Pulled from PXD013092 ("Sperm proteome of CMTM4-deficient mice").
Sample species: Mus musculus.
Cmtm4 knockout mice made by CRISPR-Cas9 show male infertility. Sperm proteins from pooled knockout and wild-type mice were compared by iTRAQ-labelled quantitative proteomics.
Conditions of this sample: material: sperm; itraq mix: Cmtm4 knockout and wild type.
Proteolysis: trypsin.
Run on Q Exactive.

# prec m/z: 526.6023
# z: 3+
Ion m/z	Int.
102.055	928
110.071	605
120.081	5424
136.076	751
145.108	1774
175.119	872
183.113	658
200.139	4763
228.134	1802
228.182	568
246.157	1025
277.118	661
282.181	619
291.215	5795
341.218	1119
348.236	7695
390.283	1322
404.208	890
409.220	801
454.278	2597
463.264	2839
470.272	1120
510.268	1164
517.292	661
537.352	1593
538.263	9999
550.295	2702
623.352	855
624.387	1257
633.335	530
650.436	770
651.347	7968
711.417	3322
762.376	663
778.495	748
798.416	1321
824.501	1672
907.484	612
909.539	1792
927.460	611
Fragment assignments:
| m/z | ion |
|---|---|
| 102.055 | imm(E) |
| 120.081 | imm(F) |
| 136.076 | imm(Y) |
| 145.108 | whole tag |
| 246.157 | b(1) |
| 277.118 | internal FE |
| 291.215 | y(1) |
| 348.236 | y(2) |
| 409.220 | b(2) |
| 463.264 | y(3) |
| 510.268 | a(3) |
| 538.263 | b(3) |
| 550.295 | y(4) |
| 623.352 | a(4) |
| 633.335 | b(4)-H2O |
| 651.347 | b(4) |
| 762.376 | y(6)-H2O |
| 798.416 | b(5) |
| 927.460 | b(6) |
Best candidate: (itraq4)-TYEIFETSDGK(itraq4)
Estimated confidence: 99%
PTMs: an iTRAQ 4-plex tag on the N-terminus and an iTRAQ 4-plex tag on K11; Elemental formula: C65[13C]6H108N14[15N]2O24; Theoretical neutral mass: 1576.7864 Da; Error: -0.9 ppm; Matched intensity: 65%; Cleavages seen: 10 of 10; From protein: Testis-specific serine/threonine-protein kinase 1 (Tssk1b, Q61241); Residues: 75-85; Protein's organism: Mus musculus; Order not fixed by the main ion series: none